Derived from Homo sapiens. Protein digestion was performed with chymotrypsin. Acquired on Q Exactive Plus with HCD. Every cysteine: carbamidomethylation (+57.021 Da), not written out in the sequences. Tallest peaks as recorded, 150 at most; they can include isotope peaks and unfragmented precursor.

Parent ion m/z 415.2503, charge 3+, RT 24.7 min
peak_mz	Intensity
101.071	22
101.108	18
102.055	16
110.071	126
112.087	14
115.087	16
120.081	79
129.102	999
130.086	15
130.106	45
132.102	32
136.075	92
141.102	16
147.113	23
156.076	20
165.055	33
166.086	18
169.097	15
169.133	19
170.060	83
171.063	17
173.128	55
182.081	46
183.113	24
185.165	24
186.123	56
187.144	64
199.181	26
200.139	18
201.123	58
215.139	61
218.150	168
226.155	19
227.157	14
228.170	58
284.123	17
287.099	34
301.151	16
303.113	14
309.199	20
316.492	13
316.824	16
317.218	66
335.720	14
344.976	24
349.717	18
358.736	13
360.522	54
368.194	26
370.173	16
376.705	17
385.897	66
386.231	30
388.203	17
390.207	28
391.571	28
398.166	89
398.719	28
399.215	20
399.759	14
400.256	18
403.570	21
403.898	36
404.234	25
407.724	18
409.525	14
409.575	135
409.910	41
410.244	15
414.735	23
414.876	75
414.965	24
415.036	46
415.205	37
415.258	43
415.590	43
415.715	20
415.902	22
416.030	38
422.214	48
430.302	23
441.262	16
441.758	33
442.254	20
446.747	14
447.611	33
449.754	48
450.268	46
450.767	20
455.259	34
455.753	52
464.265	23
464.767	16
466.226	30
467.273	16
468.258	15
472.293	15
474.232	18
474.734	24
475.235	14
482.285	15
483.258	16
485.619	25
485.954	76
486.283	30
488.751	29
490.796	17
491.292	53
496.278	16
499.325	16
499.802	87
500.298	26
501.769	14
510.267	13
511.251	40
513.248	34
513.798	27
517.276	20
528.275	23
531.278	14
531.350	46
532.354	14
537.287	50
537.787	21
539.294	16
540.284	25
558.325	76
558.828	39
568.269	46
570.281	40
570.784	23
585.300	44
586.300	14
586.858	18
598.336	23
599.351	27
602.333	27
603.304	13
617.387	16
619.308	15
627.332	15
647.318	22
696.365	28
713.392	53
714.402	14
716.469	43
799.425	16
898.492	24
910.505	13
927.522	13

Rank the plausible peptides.
#1 KGDNLGKTIVKA [99%]

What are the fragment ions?
a1 (101.11); b2-NH3 (169.10); b2 (186.12); y2-H2O (200.14); y2-NH3 (201.12); y2 (218.15); b3-NH3 (284.12); internal-GDN (287.10); b3 (301.15); y3 (317.22); y7^2 (358.74); b4-NH3 (398.17); b8-H2O^2 (398.72); b8-NH3^2 (399.22); internal-LGKT (400.26); b8^2 (407.72); parent-NH3^3 (409.58); parent-NH3^3 13C (409.91); parent-NH3^3 13C2 (410.24); y4 (430.30); b9-H2O^2 (455.26); b9-NH3^2 (455.75); b9^2 (464.27); b9^2 13C (464.77); b5-H2O (510.27); b5-NH3 (511.25); b10^2 (513.80); b5 (528.28); y5 (531.35); y5 13C (532.35); y11^2 (558.33); y11^2 13C (558.83); b6-NH3 (568.27); b6 (585.30); b6 13C (586.30); b7-NH3 (696.37); b7 (713.39); b7 13C (714.40); y7 (716.47); b9-NH3 (910.51); b9 (927.52)

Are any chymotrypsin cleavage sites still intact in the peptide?
The sequence shows 1: after L5.

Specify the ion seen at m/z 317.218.
m/z 317.218 is y3: the last 3 residues (VKA), charge 1+.